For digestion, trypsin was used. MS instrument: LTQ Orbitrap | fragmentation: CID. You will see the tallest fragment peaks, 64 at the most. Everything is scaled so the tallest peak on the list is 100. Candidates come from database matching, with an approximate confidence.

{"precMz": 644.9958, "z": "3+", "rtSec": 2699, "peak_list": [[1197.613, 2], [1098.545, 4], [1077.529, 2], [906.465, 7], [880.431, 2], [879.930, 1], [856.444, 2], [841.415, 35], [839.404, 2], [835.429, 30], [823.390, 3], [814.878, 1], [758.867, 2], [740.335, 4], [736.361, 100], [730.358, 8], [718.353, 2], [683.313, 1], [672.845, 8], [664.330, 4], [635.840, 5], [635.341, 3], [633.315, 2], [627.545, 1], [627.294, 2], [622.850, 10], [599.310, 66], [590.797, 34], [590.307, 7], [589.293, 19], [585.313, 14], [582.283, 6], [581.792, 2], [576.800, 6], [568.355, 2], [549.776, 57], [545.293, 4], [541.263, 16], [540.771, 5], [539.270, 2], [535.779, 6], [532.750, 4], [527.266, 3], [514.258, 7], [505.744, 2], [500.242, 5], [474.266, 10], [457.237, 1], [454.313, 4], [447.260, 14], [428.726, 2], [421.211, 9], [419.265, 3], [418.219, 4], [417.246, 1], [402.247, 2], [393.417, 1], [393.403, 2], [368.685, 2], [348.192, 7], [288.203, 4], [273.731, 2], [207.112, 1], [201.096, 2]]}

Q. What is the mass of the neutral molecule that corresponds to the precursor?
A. The neutral mass is 1931.966 Da, from (m/z − 1.00728) × 3.

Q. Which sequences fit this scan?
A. VRVVNC(+57.02)QGNAVFDGELR (99%)

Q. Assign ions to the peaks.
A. {"y2": 288.203, "y6++": 368.685, "y3": 417.246, "y7++": 418.219, "b7++": 428.726, "b4": 454.313, "b8++": 457.237, "y4": 474.266, "b9-NH3++": 505.744, "b9++": 514.258, "y10++": 539.270, "b10-H2O++": 540.771, "b10-NH3++": 541.263, "b10++": 549.776, "b5": 568.355, "y5": 589.293, "b11-H2O++": 590.307, "b11-NH3++": 590.797, "b11++": 599.310, "b12-NH3++": 664.330, "b12++": 672.845, "y12++": 683.313, "y6-H2O": 718.353, "b13++": 730.358, "y6": 736.361, "y13++": 740.335, "b14++": 758.867, "b15-NH3++": 814.878, "b15++": 823.390, "y7": 835.429, "y15++": 839.404, "b7": 856.444, "b16++": 879.930, "b16++ isotope": 880.431, "y8": 906.465, "y10": 1077.529, "b10": 1098.545, "b11": 1197.613}

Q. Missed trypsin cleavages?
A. No cut occurred after R2, so the count is 1.

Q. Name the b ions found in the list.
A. b4, b5, b7, b8, b9, b10, b11, b12, b13, b14, b15 and b16.

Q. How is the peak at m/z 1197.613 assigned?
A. m/z 1197.613 = b11; the first 11 residues (VRVVNCQGNAV), charge 1+.